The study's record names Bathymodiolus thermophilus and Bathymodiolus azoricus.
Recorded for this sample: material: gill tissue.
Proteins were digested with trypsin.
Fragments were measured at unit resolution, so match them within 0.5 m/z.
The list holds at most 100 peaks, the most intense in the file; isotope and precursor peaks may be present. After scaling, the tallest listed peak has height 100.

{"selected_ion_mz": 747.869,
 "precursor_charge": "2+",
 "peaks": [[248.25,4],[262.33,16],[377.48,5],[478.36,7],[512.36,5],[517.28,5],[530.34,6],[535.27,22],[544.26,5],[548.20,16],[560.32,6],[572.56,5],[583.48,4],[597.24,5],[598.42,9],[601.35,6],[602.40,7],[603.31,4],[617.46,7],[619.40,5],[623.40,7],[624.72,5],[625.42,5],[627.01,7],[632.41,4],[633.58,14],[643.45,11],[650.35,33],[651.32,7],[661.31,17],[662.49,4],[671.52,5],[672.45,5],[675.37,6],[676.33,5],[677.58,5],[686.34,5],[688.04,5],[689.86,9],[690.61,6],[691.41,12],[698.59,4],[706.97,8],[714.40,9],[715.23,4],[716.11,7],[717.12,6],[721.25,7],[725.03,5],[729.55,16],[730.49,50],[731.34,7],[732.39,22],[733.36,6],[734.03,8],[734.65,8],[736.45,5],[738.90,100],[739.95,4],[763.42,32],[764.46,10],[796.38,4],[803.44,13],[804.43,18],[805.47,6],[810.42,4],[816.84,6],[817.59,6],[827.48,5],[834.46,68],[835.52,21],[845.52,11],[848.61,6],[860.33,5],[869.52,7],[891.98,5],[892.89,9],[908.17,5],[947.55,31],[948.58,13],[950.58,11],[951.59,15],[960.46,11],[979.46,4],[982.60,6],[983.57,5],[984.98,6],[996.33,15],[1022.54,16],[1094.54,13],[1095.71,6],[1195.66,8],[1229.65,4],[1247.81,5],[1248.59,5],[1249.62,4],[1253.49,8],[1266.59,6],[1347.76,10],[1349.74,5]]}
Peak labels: 248.25 y(2); 478.36 y(4); 517.28 y(5)-H2O; 530.34 b(5)-H2O; 535.27 y(5); 548.20 b(5); 598.42 y(11)²⁺; 632.41 y(6)-H2O; 643.45 b(6)-H2O; 650.35 y(6); 651.32 y(6) isotope; 661.31 b(6); 662.49 b(6) isotope; 691.41 y(13)²⁺; 714.40 b(7)-H2O; 715.23 b(7)-H2O isotope; 732.39 b(7); 733.36 b(7) isotope; 738.90 p-H2O²⁺; 763.42 y(7); 764.46 y(7) isotope; 827.48 b(8)-H2O; 834.46 y(8); 835.52 y(8) isotope; 845.52 b(8); 947.55 y(9); 948.58 y(9) isotope; 960.46 b(9); 1094.54 y(10); 1095.71 y(10) isotope; 1195.66 y(11); 1229.65 b(12)-H2O; 1248.59 y(12)-H2O; 1266.59 y(12)
Peptide: IDATM[Oxidation]IALDGTETK (firm)
Mods: oxidation on M5
Molecular formula: C62H107N15O25S
Monoisotopic mass: 1493.7283 Da
Explained intensity: 52%
Backbone bonds with an ion: 11 of 13